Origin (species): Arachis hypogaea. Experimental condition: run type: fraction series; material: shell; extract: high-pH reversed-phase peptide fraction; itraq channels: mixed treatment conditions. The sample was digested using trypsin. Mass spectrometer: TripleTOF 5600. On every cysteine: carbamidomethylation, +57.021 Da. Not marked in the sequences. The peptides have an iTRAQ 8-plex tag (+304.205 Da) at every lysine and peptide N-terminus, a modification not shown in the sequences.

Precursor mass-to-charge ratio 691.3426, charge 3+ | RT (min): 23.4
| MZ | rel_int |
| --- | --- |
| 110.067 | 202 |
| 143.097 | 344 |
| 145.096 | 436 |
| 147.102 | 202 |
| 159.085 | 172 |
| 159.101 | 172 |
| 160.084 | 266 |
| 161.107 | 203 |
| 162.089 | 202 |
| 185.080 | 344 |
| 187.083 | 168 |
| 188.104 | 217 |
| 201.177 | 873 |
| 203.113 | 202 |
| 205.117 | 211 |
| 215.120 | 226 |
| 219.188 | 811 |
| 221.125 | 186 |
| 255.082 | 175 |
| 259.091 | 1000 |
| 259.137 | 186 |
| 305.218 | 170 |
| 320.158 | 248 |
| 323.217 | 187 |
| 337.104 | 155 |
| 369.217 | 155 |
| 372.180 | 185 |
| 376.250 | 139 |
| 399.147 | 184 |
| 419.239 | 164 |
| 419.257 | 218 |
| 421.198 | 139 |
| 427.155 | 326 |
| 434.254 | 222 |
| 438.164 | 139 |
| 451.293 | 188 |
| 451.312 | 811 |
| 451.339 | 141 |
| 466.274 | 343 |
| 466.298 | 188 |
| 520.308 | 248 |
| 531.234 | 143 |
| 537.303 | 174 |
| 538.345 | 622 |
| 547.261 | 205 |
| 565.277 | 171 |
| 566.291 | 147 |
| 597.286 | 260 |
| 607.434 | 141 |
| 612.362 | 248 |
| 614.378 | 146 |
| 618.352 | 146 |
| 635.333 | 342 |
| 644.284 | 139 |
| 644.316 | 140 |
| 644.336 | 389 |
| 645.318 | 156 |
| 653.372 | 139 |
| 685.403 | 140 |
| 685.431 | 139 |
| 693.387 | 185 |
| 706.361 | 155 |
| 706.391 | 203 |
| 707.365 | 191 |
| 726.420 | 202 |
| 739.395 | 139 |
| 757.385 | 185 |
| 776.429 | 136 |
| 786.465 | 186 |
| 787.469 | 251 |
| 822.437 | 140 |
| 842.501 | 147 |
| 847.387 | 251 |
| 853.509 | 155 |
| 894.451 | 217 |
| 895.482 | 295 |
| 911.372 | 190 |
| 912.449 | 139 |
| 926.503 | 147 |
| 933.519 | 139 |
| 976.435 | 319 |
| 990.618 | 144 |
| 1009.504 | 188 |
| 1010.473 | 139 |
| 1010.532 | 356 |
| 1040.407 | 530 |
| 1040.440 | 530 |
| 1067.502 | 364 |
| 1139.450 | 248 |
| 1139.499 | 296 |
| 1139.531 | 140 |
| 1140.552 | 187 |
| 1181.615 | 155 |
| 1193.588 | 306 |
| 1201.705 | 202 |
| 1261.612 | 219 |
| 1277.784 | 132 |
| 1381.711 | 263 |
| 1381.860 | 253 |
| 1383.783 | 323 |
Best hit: NM[Oxidation]DDDEVFTFSK (90%)
Elemental formula: C76[13C]14H138N20[15N]2O31S
Calculated monoisotopic mass: 2071.0029 Da
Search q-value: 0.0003
From protein: pyridoxal 5'-phosphate synthase (glutamine hydrolyzing) (Ahy_A10g051260, A0A444WX78)
Fragment matches: {"419.257": "b1+", "451.312": "y1+", "538.345": "y2+", "566.291": "b2+", "685.431": "y3+", "786.465": "y4+", "911.372": "b5+", "933.519": "y5+", "1040.407": "b6+", "1139.499": "b7+"}